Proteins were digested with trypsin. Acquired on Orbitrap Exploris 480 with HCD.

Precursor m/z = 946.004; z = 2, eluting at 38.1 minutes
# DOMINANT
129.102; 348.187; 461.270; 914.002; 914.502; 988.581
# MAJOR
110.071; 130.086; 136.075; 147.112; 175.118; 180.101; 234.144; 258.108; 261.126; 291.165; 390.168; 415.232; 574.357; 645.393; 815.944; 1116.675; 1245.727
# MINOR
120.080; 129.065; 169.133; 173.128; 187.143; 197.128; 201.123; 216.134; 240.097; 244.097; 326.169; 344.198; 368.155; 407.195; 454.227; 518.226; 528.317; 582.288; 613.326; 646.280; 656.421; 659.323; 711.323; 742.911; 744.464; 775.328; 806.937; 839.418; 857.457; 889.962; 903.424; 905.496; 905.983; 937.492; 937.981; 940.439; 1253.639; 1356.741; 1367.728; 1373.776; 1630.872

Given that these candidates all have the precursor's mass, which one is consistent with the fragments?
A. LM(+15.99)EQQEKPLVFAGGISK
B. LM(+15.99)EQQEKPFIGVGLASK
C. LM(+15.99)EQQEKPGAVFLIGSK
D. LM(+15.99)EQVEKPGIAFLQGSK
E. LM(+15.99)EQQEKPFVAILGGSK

Candidate E. Matching b and y ions: 15 for A, 17 for B, 15 for C, 9 for D and 21 for E.

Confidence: 99%
Ions assigned: [(988.581, "y10"), (914.502, "parent-CH4SO 2+ isotope"), (129.102, "y1-H2O"), (914.002, "parent-CH4SO 2+"), (348.187, "y4"), (461.270, "y5"), (147.112, "y1"), (1116.675, "y11"), (645.393, "y7"), (261.126, "b2"), (1245.727, "y12"), (574.357, "y6"), (291.165, "y3"), (390.168, "b3"), (234.144, "y2"), (130.086, "y1-NH3"), (258.108, "EQ internal"), (415.232, "PFVA internal"), (815.944, "y15 2+"), (120.080, "Imm-F"), (1373.776, "y13"), (240.097, "EQ-H2O internal"), (775.328, "b6"), (742.911, "y14-NH3 2+"), (197.128, "b2-CH4SO"), (518.226, "b4"), (528.317, "PFVAI internal"), (1356.741, "y13-NH3"), (744.464, "y8"), (937.492, "parent-NH3 2+"), (454.227, "b4-CH4SO"), (646.280, "b5"), (216.134, "y2-H2O"), (839.418, "b7-CH4SO"), (344.198, "PFV internal"), (903.424, "b7"), (806.937, "y15-H2O 2+"), (326.169, "b3-CH4SO"), (582.288, "b5-CH4SO"), (659.323, "b11 2+"), (1630.872, "y15")]